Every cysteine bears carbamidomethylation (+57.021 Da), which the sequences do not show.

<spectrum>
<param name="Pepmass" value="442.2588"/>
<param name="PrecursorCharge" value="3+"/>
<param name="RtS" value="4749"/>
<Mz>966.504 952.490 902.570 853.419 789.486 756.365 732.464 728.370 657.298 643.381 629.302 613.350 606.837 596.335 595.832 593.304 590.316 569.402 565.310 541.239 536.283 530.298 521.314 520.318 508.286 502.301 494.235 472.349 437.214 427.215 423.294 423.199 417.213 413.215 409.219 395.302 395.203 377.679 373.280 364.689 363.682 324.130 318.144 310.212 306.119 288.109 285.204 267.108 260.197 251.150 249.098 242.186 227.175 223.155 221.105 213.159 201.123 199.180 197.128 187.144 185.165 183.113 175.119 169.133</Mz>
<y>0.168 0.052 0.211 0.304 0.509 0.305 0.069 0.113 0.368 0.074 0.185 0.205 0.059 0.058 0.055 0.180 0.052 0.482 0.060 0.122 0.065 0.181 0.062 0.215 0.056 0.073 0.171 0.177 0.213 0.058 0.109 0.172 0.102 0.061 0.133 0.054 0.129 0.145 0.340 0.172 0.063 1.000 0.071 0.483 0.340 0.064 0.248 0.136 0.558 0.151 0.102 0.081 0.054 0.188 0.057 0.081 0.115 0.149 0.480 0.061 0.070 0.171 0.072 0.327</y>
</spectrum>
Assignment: VGEHIGYPVIIK, probability 99%
Mods: none
Molecular formula: C63H101N15O16
Precursor error: -0.4 ppm
Explained intensity: 61%
Bond coverage: 9 of 11
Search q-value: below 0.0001
Protein match: Biotin carboxylase (accC, Q5LUP3)
Residues: 147-158
Neutral mass: 1323.755 Da
Order taken from the database: G2-E3, I11-K12
Peaks accounted for: 187.144 [y3++]; 242.186 [y2-H2O]; 260.197 [y2]; 285.204 [y5++]; 306.119 [int(GEH-H2O)]; 310.212 [int(PVI)]; 318.144 [int(GYP)]; 324.130 [int(GEH)]; 373.280 [y3]; 395.203 [a4]; 417.213 [int(GYPV)]; 423.199 [b4]; 423.294 [int(PVII)]; 427.215 [b8++]; 437.214 [int(GEHI)]; 472.349 [y4]; 508.286 [a5]; 520.318 [y9++]; 536.283 [b5]; 565.310 [a6]; 569.402 [y5]; 593.304 [b6]; 613.350 [y11++]; 728.370 [a7]; 732.464 [y6]; 756.365 [b7]; 789.486 [y7]; 853.419 [b8]; 902.570 [y8]; 952.490 [b9]

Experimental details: The study covers Alteromonas macleodii and Ruegeria pomeroyi DSS-3. Experimental condition: strain: DSS-3; material: cells; medium: acetate. Protease used: trypsin. MS used: Orbitrap Fusion.